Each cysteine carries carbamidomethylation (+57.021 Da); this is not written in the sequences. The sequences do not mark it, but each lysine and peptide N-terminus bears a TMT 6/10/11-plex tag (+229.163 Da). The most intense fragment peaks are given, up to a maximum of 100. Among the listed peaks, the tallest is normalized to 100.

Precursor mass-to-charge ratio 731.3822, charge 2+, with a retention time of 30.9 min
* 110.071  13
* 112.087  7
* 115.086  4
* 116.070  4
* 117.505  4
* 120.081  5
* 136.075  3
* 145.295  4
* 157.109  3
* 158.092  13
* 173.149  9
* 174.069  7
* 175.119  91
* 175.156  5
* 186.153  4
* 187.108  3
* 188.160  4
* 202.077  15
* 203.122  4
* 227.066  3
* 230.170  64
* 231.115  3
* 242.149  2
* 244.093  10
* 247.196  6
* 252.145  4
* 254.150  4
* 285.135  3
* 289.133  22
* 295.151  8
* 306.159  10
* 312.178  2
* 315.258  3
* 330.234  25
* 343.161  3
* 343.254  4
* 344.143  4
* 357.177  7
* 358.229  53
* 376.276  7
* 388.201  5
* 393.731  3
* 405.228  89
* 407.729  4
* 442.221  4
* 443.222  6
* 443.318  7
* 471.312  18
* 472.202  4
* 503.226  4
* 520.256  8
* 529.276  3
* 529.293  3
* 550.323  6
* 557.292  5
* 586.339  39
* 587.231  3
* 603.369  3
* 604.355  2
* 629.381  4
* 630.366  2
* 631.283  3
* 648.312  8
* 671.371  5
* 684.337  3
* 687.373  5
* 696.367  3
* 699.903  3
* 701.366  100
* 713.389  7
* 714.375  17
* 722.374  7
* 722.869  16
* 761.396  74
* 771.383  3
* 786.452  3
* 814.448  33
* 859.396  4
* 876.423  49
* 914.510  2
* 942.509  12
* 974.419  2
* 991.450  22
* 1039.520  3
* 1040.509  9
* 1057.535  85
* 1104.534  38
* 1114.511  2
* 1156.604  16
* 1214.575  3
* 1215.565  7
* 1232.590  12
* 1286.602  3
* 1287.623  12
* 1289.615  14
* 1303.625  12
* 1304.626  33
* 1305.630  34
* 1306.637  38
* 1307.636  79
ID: QIDDIQDVMR
How sure: 99%
Formula: C58[13C]4H105N16[15N]O21S
Calculated mass: 1460.7496 Da
Precursor mass error: +0.2 ppm
Intensity explained: 68%
Bond coverage: 9 of 9
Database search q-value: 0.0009
Measured neutral mass: 1460.750 Da
Peak assignments:
- 112.087: immonium R-17
- 157.109: y1-18
- 158.092: y1-17
- 175.119: y1
- 203.122: int(VM-28)
- 230.170: cleaved tag
- 231.115: int(VM)
- 242.149: int(IQ)
- 244.093: int(QD)
- 289.133: y2-17
- 306.159: y2
- 330.234: a1
- 343.161: int(QDV)
- 344.143: int(IDD)
- 357.177: int(DIQ)
- 358.229: b1
- 388.201: y3-17
- 405.228: y3
- 443.318: a2
- 471.312: b2
- 472.202: int(DDIQ)
- 503.226: y4-17
- 520.256: y4
- 586.339: b3
- 631.283: y5-17
- 648.312: y5
- 684.337: b4-17
- 701.366: b4
- 722.374: p-18^2
- 722.869: p-17^2
- 761.396: y6
- 786.452: a5
- 814.448: b5
- 859.396: y7-17
- 876.423: y7
- 914.510: a6
- 942.509: b6
- 974.419: y8-17
- 991.450: y8
- 1039.520: b7-18
- 1040.509: b7-17
- 1057.535: b7
- 1104.534: y9
- 1156.604: b8

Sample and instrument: The sample was prepared from Chryseobacterium sp. P567. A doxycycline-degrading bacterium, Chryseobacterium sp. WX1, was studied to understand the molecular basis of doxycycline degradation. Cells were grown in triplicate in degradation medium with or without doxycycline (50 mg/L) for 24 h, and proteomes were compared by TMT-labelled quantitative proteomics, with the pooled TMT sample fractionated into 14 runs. Conditions of this sample: strain: WX1; material: cells; time: 24 h; medium: doxycycline degradation medium. The digestion used trypsin. MS2 spectra: HCD, acquired on Orbitrap Exploris 480.